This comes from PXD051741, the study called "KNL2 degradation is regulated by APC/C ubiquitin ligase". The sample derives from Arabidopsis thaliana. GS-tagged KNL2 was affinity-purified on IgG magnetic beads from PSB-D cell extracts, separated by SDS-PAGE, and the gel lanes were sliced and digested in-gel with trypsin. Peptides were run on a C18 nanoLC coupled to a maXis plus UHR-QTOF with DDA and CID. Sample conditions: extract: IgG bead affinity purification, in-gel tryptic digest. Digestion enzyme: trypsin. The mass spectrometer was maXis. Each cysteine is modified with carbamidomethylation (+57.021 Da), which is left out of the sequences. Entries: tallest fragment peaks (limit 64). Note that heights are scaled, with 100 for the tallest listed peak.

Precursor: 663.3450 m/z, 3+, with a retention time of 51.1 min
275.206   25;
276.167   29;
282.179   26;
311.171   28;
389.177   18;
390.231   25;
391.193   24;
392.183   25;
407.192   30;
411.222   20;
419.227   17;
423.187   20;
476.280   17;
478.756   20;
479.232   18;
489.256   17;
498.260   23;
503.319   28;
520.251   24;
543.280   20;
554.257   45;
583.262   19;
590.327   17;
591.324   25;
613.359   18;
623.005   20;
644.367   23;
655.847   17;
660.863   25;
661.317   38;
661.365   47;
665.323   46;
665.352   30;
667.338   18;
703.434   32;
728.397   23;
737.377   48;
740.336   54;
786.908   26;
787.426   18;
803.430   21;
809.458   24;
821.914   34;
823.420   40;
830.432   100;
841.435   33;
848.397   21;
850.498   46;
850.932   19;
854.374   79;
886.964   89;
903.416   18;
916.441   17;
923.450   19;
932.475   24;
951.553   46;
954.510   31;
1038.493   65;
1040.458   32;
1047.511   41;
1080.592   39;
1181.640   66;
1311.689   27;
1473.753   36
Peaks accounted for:
  275.206 y2
  311.171 b3-H2O
  390.231 y3
  392.183 int(VYE)
  476.280 y8²⁺
  498.260 b5-NH3
  503.319 y4
  591.324 y10²⁺
  655.847 y11²⁺
  661.317 b6-NH3
  703.434 y6
  737.377 y12²⁺
  786.908 y13²⁺
  821.914 y14-NH3²⁺
  830.432 y14²⁺
  850.498 y7
  886.964 y15²⁺
  951.553 y8
  1080.592 y9
  1181.640 y10
  1473.753 y12
First choice: NTISVYETETFSLIDKK (secure)
Molecular formula: C89H142N20O31; Theoretical neutral mass: 1987.0150 Da; Matched intensity: 40%